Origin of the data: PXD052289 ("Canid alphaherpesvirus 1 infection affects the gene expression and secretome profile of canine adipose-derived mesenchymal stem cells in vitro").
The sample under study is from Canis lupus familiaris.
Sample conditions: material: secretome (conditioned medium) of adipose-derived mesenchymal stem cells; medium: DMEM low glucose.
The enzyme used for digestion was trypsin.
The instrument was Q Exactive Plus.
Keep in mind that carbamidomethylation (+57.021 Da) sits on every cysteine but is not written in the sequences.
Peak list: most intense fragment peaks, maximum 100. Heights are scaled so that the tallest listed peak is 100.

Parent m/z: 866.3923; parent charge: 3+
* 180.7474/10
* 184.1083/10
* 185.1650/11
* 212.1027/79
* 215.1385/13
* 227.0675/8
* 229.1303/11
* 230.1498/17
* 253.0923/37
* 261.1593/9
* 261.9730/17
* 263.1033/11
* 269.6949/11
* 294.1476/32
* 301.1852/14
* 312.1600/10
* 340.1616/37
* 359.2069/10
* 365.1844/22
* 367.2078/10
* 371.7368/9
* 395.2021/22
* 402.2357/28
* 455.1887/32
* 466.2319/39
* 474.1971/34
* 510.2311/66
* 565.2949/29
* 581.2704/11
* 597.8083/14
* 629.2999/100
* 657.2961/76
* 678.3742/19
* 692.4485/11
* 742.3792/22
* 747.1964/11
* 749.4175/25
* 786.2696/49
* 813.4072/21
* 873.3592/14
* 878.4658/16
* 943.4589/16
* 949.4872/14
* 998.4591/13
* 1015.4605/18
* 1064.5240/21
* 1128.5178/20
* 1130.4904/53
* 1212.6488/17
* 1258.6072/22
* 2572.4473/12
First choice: GSIHDFPNFDPNQDAEALYTAM[+15.9949]K - 99%
PTMs: oxidation on M22
Bonds covered: 12 of 22
Measured neutral mass: 2596.155 Da
Order not fixed by the main ion series: G1-H4, P7-F9, P11-Q13, D14-E16, M22-K23
What each peak is: 629.30 is y5, 212.10 is internal PN, 657.30 is b6, 510.23 is b5, 1130.49 is b10, 466.23 is y4, 253.09 is internal HD, 340.16 is internal PNQ, 474.20 is internal DFPN, 294.15 is y2, 455.19 is internal DPNQ, 565.29 is y5-CH4SO, 402.24 is y4-CH4SO, 749.42 is y7-CH4SO, 395.20 is b4, 742.38 is y6, 365.18 is y3, 1064.52 is y10-CH4SO, 813.41 is y7, 1128.52 is y10, 1015.46 is b9, 230.15 is a3, 878.47 is y8-CH4SO, 301.19 is y3-CH4SO, 263.10 is internal DF, 367.21 is a4, 184.11 is internal PN-CO